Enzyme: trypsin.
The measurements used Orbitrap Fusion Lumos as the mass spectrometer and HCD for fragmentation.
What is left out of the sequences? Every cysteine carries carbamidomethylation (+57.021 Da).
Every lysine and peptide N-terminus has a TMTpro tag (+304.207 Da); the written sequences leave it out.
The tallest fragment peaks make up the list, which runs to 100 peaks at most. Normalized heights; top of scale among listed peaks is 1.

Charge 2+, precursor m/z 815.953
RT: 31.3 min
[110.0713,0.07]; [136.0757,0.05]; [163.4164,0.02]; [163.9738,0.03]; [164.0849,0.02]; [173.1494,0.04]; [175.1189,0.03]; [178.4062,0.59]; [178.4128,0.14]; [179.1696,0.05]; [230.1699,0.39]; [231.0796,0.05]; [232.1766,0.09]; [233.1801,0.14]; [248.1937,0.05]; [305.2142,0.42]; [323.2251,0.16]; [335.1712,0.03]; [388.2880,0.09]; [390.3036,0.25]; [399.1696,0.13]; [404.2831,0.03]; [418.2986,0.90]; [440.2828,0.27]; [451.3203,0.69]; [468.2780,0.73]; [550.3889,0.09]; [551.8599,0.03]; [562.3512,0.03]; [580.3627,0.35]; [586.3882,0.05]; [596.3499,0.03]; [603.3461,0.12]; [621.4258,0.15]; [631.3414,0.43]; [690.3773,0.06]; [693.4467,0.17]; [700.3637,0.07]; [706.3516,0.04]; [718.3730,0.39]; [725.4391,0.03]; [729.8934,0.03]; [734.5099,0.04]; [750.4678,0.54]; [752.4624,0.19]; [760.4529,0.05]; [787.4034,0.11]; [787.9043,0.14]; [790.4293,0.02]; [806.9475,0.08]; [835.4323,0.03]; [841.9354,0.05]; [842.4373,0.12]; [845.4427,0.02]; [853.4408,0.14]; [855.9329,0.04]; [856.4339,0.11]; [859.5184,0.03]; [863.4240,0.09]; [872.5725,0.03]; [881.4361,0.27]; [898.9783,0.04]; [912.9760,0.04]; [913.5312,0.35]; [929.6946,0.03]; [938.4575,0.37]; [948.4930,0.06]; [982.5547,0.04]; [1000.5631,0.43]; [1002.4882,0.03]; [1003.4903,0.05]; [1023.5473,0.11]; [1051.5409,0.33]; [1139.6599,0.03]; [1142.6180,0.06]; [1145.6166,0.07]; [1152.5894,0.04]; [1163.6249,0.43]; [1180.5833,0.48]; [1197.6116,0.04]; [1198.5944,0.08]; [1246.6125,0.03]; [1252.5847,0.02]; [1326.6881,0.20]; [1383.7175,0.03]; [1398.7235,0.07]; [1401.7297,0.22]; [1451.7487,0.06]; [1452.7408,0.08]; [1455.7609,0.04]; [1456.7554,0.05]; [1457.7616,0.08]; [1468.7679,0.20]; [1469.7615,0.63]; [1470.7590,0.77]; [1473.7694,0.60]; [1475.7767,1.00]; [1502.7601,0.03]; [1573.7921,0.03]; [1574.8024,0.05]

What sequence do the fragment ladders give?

The precursor at m/z 815.953 with charge 2+ has a neutral mass of 1629.891 Da.

y-ion series, C-terminus onward, starting at 19.018 (water plus a proton):
y1 451.3203: +432.3025 = K(+304.21)
y2 580.3627: +129.0424 = E
y3 693.4467: +113.0840 = L/I
y4 750.4678: +57.0211 = G
y5 913.5312: +163.0634 = Y
y6 1000.5631: +87.0319 = S
y7 1163.6249: +163.0618 = Y
Last y ion to whole peptide (MH+): 467.27 = Y with the terminal +304.21

Reading from the N-terminal end, the b series starts at a proton (1.007):
b1 468.2780: +467.2707 = Y with the terminal +304.21
b2 631.3414: +163.0634 = Y
b3 718.3730: +87.0316 = S
b4 881.4361: +163.0631 = Y
b5 938.4575: +57.0214 = G
b6 1051.5409: +113.0834 = L/I
b7 1180.5833: +129.0424 = E
Taking water and the last b ion from MH+ leaves 432.30 = K(+304.21)

The sequence assigned to this spectrum is YYSYGLEK, and its computed mass is 1629.890 Da. The steps do not tell L from I, so the letters chosen there are not shown by the ladders.

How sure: 99%
Assignments:
136.0757,imm(Y)
305.2142,intact tag
440.2828,a1
451.3203,y1
468.2780,b1
562.3512,y2-H2O
580.3627,y2
603.3461,a2
631.3414,b2
690.3773,a3
693.4467,y3
700.3637,b3-H2O
718.3730,b3
750.4678,y4
806.9475,precursor-H2O++
853.4408,a4
863.4240,b4-H2O
881.4361,b4
913.5312,y5
938.4575,b5
982.5547,y6-H2O
1000.5631,y6
1023.5473,a6
1051.5409,b6
1145.6166,y7-H2O
1152.5894,a7
1163.6249,y7
1180.5833,b7